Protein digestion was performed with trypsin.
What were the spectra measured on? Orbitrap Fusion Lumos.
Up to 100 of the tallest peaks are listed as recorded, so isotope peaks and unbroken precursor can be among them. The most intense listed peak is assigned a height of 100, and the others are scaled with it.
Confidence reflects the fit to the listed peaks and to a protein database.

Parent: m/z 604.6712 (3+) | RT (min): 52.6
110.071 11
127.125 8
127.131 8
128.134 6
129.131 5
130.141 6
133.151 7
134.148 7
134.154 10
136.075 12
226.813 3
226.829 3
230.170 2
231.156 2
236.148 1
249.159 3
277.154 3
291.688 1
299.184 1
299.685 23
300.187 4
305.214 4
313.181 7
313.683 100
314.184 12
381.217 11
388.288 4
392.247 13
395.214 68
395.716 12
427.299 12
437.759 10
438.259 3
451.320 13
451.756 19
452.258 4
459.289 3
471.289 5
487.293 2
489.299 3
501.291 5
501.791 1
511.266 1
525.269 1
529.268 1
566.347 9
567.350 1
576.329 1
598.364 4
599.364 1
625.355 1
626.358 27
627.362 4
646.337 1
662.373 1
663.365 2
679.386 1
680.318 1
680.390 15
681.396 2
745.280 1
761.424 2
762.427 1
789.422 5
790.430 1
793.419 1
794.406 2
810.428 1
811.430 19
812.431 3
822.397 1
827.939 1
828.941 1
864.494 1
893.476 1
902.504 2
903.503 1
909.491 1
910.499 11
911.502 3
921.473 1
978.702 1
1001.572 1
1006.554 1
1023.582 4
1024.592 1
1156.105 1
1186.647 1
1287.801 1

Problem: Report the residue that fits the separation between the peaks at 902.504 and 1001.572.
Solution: The two peaks differ by 99.068; this matches valine (V), residue mass 99.068.

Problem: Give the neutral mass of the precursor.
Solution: Result 1810.992 Da; calc: (m/z − 1.00728) × 3.

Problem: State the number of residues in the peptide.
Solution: 10 residues.

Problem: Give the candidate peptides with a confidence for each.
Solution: (tmtpro)-SPHYIVMNDK(tmtpro)
Estimated probability: 0.99

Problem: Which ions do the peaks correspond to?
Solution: 313.683 [b3++], 395.214 [b4++], 626.358 [b3], 451.756 [b5++], 811.430 [y4], 680.390 [y3], 392.247 [b1], 451.320 [y1], 314.184 [b3++ M+1], 395.716 [b4++ M+1], 136.075 [Imm-Y], 910.499 [y5], 110.071 [Imm-H], 134.154 [reporter], 566.347 [y2], 127.125 [reporter], 127.131 [reporter], 134.148 [reporter], 133.151 [reporter], 130.141 [reporter], 128.134 [reporter], 129.131 [reporter], 789.422 [b4], 501.291 [b6++], 471.289 [b2-H2O], 598.364 [a3], 305.214 [cleaved tag], 627.362 [b3 M+1], 452.258 [b5++ M+1], 1023.582 [y6], 489.299 [b2], 812.431 [y4 M+1], 911.502 [y5 M+1], 249.159 [internal YI-CO], 277.154 [internal YI], 761.424 [a4], 902.504 [b5], 681.396 [y3 M+1], 663.365 [y3-NH3], 794.406 [y4-NH3], 501.791 [b6++ M+1], 893.476 [y5-NH3], 790.430 [b4 M+1], 1186.647 [y7], 567.350 [y2 M+1], 662.373 [y3-H2O], 1001.572 [b6], 1024.592 [y6 M+1], 793.419 [y4-H2O], 1006.554 [y6-NH3], 511.266 [internal PHYI], 903.503 [b5 M+1], 762.427 [a4 M+1], 599.364 [a3 M+1]

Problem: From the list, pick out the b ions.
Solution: b1, b2, b3, b4, b5 and b6.

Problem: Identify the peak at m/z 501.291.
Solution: You are looking at b6++ at m/z 501.291, which corresponds to the first 6 residues (SPHYIV), charge 2+.

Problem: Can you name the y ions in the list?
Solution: y1, y2, y3, y4, y5, y6 and y7.